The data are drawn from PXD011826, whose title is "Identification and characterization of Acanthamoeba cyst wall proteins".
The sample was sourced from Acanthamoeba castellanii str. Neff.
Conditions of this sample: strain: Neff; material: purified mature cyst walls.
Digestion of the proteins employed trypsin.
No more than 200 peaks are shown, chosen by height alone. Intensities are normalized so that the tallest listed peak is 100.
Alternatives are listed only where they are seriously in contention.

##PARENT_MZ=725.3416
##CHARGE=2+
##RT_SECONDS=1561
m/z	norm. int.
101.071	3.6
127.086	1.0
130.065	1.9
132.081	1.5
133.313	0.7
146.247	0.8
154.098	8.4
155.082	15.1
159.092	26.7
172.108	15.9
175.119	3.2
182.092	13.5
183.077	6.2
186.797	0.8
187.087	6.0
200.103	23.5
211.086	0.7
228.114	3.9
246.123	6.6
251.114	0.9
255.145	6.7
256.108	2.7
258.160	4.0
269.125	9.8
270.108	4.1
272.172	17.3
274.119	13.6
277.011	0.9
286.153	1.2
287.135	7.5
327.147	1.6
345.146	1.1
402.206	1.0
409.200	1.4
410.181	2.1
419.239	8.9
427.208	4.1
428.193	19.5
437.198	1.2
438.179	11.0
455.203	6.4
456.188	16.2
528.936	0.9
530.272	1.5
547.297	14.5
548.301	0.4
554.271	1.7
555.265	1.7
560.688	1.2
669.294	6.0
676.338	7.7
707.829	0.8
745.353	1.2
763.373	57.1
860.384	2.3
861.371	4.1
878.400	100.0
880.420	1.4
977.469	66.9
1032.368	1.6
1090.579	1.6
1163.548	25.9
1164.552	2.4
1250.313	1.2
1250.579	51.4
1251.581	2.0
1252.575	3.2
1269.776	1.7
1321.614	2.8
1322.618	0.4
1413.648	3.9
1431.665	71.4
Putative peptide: QASWVDSEQFPR
Estimated probability: 0.99
Molecular formula: C64H92N18O21 | Explained intensity: 75% | Bond coverage: 11 of 11 | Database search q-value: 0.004 | Order not shown by the fragments: none
Fragment annotation: 101.071: a1+, 159.092: imm. W, 172.108: a2+, 175.119: y1+, 182.092: b2-H2O+, 183.077: b2-NH3+, 200.103: b2+, 246.123: SW-CO internal, 255.145: y2-NH3+, 256.108: SW-H2O internal, 258.160: WV-CO internal, 269.125: b3-H2O+, 270.108: b3-NH3+, 272.172: y2+, 274.119: SW internal, 286.153: WV internal, 287.135: b3+, 419.239: y3+, 455.203: b4-H2O+, 456.188: b4-NH3+, 530.272: y4-NH3+, 547.297: y4+, 548.301: y4+ iso1, 554.271: b5-H2O+, 669.294: b6-H2O+, 676.338: y5+, 763.373: y6+, 860.384: y7-H2O+, 861.371: y7-NH3+, 878.400: y7+, 977.469: y8+, 1163.548: y9+, 1164.552: y9+ iso1, 1250.579: y10+, 1251.581: y10+ iso1, 1321.614: y11+, 1322.618: y11+ iso1